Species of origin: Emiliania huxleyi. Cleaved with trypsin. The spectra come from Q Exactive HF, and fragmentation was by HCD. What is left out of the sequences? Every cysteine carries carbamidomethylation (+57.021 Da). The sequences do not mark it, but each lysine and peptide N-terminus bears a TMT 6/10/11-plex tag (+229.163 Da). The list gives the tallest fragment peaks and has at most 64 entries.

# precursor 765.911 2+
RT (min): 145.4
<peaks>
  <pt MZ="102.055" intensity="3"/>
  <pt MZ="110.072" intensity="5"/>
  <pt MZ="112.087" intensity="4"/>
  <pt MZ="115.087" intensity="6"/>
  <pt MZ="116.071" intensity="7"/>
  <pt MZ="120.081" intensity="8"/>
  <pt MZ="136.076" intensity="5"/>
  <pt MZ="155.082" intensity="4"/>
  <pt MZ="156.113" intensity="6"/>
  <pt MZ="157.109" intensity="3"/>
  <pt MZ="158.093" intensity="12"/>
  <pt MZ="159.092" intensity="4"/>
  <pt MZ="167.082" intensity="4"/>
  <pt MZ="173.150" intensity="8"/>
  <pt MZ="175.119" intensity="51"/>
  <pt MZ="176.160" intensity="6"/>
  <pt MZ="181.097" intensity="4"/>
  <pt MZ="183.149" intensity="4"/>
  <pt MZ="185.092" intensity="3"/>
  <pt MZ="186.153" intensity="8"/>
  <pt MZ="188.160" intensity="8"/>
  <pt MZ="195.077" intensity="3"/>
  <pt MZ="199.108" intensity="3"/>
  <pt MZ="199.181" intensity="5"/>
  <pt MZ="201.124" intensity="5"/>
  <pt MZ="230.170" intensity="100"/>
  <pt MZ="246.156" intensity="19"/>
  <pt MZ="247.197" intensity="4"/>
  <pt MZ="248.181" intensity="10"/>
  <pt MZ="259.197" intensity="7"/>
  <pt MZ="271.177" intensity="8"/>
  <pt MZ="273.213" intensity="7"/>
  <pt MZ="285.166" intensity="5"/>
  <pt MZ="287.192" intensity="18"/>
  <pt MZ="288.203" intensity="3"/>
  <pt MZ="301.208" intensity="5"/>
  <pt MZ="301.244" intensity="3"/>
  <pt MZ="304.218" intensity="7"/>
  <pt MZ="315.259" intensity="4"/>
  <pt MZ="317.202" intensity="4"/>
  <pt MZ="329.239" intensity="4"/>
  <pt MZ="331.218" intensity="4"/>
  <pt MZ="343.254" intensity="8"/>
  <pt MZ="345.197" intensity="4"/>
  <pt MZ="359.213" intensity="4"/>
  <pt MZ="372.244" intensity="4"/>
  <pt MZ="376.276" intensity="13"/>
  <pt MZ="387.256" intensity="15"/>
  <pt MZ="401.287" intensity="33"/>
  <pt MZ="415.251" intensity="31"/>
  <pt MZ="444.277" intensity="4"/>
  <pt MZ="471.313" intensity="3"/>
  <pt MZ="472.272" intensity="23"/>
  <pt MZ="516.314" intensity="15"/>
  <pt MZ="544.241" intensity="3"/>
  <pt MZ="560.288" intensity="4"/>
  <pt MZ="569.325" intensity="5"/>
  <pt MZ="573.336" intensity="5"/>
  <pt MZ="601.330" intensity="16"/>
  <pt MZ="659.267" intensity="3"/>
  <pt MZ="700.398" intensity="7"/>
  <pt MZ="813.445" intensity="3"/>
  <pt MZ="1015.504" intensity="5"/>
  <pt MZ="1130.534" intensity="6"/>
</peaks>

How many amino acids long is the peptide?
The peptide has 12 residues.

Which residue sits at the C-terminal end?
Arginine [R].

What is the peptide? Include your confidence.
GQGPPFSDDLLR (0.99)

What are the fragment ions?
112.087 → immonium R-NH3
120.081 → immonium F
155.082 → internal GP
157.109 → y1-H2O
158.093 → y1-NH3
175.119 → y1
230.170 → tag ion
259.197 → a1
271.177 → y2-NH3
287.192 → b1
288.203 → y2
387.256 → a2
401.287 → y3
415.251 → b2
444.277 → a3
472.272 → b3
516.314 → y4
544.241 → internal PPFSD
569.325 → b4
659.267 → internal PPFSDD
813.445 → b6
1015.504 → b8
1130.534 → b9

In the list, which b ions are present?
b1, b2, b3, b4, b6, b8 and b9.

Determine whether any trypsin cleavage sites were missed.
None were missed.

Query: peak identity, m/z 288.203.
Peak at m/z 288.203, assigned y2: the last 2 residues (LR), charge 1+.